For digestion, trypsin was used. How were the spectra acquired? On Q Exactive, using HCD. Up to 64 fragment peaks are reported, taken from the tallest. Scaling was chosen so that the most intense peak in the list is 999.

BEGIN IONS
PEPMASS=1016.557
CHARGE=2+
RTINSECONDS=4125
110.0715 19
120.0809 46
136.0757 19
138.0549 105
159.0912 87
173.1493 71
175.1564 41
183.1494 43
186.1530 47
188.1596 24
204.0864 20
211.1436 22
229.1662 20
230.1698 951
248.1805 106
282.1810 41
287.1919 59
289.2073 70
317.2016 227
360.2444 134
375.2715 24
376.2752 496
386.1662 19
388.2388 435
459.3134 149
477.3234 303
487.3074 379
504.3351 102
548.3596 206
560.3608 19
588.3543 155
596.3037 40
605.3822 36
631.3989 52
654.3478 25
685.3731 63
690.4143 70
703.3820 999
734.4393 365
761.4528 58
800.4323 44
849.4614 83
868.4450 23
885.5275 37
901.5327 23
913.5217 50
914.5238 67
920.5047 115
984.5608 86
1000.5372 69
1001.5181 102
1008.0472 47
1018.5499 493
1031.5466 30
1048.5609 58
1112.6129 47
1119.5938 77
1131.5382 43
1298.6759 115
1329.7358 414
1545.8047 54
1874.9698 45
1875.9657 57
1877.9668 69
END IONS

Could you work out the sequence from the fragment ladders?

Given a precursor m/z of 1016.557 and a charge of 2+, the neutral mass equals 2031.099 Da.

y series, read from the C-terminus, beginning at water plus a proton (19.018):
y1 376.2752: +357.2574 = K(+229.16)
y2 477.3234: +101.0482 = T
y3 548.3596: +71.0362 = A
y4 734.4393: +186.0797 = W
y5 849.4614: +115.0221 = D
y6 920.5047: +71.0433 = A
y7 1048.5609: +128.0562 = Q
y8 1119.5938: +71.0329 = A
y10 1329.7358: +210.1420 = a gap (could be L/I + P, in either order)
y12 1545.8047: +216.0689 = a gap (could be D + T, or E + S, in either order)
Step from the final y ion to the whole peptide (MH+): 486.30 = a gap (could be R + T, after taking off the terminal +229.16, in either order)

Starting from a proton (1.007), the b series reads from the N-terminus:
b1 317.2016: +316.1943 = S with the terminal +229.16
b2 388.2388: +71.0372 = A
b3 487.3074: +99.0686 = V
b4 588.3543: +101.0469 = T
b5 703.3820: +115.0277 = D
b6 800.4323: +97.0503 = P
b7 913.5217: +113.0894 = L/I
b8 984.5608: +71.0391 = A
b9 1112.6129: +128.0521 = Q
b? 1298.6759: +186.0630 = a gap (could be W, or A + D, or E + G, in either order)

The matched sequence, (+229.16)-SAVTDPLAQADWATK(+229.16), has a theoretical mass of 2031.104 Da. Caveat: nothing in these steps tells L from I.

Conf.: high
Assigned peaks: 703.38 = b5 | 230.17 = tag ion | 376.28 = y1 | 388.24 = b2 | 1329.74 = y10 | 487.31 = b3 | 734.44 = y4 | 477.32 = y2 | 317.20 = b1 | 548.36 = y3 | 588.35 = b4 | 459.31 = a3 | 360.24 = a2 | 920.50 = y6 | 1298.68 = b11 | 159.09 = imm W | 984.56 = b8 | 849.46 = y5 | 1119.59 = y8 | 289.21 = a1 | 685.37 = b5-18 | 1048.56 = y7 | 1545.80 = y12 | 913.52 = b7 | 1112.61 = b9 | 1008.05 = p-17(2+) | 800.43 = b6 | 183.15 = internal PL-28 | 282.18 = internal PLA | 596.30 = internal PLAQAD | 885.53 = a7 | 211.14 = internal PL | 560.36 = a4 | 386.17 = internal AQAD